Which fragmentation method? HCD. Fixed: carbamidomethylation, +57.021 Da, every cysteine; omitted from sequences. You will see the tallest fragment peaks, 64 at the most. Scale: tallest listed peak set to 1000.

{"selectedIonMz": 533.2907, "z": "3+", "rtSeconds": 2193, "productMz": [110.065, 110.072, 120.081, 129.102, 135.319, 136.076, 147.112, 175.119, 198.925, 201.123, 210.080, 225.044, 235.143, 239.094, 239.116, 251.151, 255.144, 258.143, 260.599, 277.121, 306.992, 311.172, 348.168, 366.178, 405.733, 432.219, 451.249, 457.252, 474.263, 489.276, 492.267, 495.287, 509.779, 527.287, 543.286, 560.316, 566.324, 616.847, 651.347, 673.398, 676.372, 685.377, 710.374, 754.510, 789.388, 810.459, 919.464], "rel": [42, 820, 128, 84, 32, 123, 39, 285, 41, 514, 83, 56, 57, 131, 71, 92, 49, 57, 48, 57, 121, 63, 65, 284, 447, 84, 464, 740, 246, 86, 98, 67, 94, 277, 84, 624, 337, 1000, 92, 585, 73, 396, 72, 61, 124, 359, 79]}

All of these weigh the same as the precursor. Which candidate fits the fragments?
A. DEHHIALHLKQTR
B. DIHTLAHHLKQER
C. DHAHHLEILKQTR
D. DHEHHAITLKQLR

Pick B, DIHTLAHHLKQER. How many b and y ions match? 1 for A, 13 for B, 2 for C and 2 for D.

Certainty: 99%
Ions assigned: 110.07 immonium H | 175.12 y1 | 201.12 a2 | 239.12 internal-HT | 251.15 internal-IH | 348.17 b3-H2O | 366.18 b3 | 405.73 y6++ | 432.22 y3 | 457.25 y11+++ | 474.26 y7++ | 509.78 y8++ | 527.29 precursor-H2O+++ | 543.29 y4-NH3 | 560.32 y4 | 566.32 y9++ | 616.85 y10++ | 651.35 b6 | 673.40 y5 | 676.37 y11-H2O++ | 685.38 y11++ | 810.46 y6